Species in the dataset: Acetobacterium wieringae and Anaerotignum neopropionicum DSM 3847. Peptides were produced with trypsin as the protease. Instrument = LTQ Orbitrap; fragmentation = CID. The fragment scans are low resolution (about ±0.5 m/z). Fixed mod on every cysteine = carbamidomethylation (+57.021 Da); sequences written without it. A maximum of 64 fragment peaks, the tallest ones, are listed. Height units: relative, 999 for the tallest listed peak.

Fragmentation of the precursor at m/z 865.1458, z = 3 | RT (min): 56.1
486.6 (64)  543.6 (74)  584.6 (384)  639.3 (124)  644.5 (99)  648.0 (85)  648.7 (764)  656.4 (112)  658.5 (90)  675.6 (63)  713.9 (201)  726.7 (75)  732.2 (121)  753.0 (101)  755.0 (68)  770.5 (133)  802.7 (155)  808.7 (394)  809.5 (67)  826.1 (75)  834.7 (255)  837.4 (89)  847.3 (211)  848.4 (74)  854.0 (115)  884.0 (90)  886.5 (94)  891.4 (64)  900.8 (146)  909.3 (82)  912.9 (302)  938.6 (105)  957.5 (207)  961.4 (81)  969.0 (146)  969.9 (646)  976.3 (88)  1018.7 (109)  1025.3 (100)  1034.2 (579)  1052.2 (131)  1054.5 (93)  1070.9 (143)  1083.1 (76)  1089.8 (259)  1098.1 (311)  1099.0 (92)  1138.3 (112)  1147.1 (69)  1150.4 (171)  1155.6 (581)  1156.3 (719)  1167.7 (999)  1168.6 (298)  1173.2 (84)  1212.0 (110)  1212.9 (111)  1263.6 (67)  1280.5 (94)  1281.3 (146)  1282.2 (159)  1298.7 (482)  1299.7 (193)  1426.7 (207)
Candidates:
  GLLDQENGVQLMKPIADLDALLAR [highly likely, 90%]
Monoisotopic mass: 2592.3945 Da | Precursor mass error: +8.1 ppm | Cleavages seen: 14 of 23 | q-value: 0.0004 | Measured neutral mass: 2592.416 Da
Fragment assignments: 584.6 [y11(2+) or b11(2+)], 639.3 [b6-NH3 or y12-H2O(2+)], 648.7 [y12(2+)], 656.4 [b6], 658.5 [y6], 713.9 [y13(2+) or b13(2+)], 770.5 [y14(2+) or b7], 808.7 [y22(3+)], 834.7 [y15(2+)], 884.0 [y16(2+)], 886.5 [y8], 912.9 [y17(2+)], 957.5 [y9], 969.9 [y18(2+)], 1034.2 [y19(2+)], 1054.5 [b10], 1098.1 [y20(2+)], 1155.6 [y21(2+)], 1167.7 [y11], 1168.6 [y11 M+1], 1212.0 [y22(2+)], 1298.7 [b12], 1299.7 [b12 M+1], 1426.7 [b13 or y13]